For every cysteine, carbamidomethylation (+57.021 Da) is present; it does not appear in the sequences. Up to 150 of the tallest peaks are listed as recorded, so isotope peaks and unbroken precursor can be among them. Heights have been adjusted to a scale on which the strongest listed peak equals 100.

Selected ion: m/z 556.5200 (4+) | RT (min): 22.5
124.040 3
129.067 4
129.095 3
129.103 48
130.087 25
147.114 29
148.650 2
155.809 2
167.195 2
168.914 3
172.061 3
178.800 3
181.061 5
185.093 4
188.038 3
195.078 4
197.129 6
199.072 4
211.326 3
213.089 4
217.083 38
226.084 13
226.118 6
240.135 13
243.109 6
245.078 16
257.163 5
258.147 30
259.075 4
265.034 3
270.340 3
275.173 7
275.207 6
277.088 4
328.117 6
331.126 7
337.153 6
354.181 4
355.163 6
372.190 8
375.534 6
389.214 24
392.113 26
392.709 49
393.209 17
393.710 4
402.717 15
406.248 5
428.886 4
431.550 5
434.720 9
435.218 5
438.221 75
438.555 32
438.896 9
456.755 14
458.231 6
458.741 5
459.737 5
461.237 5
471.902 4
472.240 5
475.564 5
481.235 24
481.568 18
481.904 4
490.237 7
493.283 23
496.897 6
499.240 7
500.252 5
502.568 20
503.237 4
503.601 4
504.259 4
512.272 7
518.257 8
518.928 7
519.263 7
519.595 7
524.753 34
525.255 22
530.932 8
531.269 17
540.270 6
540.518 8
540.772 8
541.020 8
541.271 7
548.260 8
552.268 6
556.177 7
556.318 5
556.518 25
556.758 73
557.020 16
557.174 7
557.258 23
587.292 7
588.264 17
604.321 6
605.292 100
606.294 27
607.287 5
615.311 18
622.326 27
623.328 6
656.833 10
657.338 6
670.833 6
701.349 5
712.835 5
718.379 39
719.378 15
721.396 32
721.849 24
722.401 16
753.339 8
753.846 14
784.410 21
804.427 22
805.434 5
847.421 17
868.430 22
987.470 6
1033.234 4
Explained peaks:
147.114 y1
275.173 y2
389.214 y3
518.257 y4
605.292 y5
718.379 y6
847.421 y7
784.410 b6
392.709 b6++
456.755 b7++
615.311 b10++
753.339 b12++
502.568 b12+++
540.270 b13+++
129.103 y1-H2O
130.087 y1-NH3
257.163 y2-H2O
258.147 y2-NH3
372.190 y3-NH3
500.252 y4-H2O
588.264 y5-NH3
701.349 y6-NH3
512.272 b8-H2O++
540.518 precursor-CH4SO++++
552.268 precursor-NH3++++
556.518 precursor++++
331.126 internal-SEN
393.209 b6++ isotope
393.710 b6++ 2nd isotope
540.772 precursor-CH4SO++++ isotope
541.020 precursor-CH4SO++++ 2nd isotope
541.271 precursor-CH4SO++++ 3rd isotope
606.294 y5 isotope
719.378 y6 isotope
Peptide: RRVQEDKEMGM[Oxidation]EISENQK
Reliability: 0.90
Runners-up: RRVQEDKEM[Oxidation]GMEISENQK 0.05
The doubt is over which residue is modified.
Modified residues: oxidation on M11 | Calculated mass: 2222.0420 Da | Error: +4.0 ppm | Explained intensity: 40% | Bond coverage: 10 of 17 | Species: Homo sapiens | Measured neutral mass: 2222.051 Da | Order not shown by the fragments: R1-D6, E8-G10
Apparently also in the isolation window: DEM[Oxidation]VESMKK [z=2] - b2 245.078, y2 275.207, b3 392.113, y3 406.248, y4 493.283, y5 622.326, y6 721.396, y7 868.430

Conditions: Sample species: Homo sapiens. The digestion used trypsin. Fragmentation method: HCD.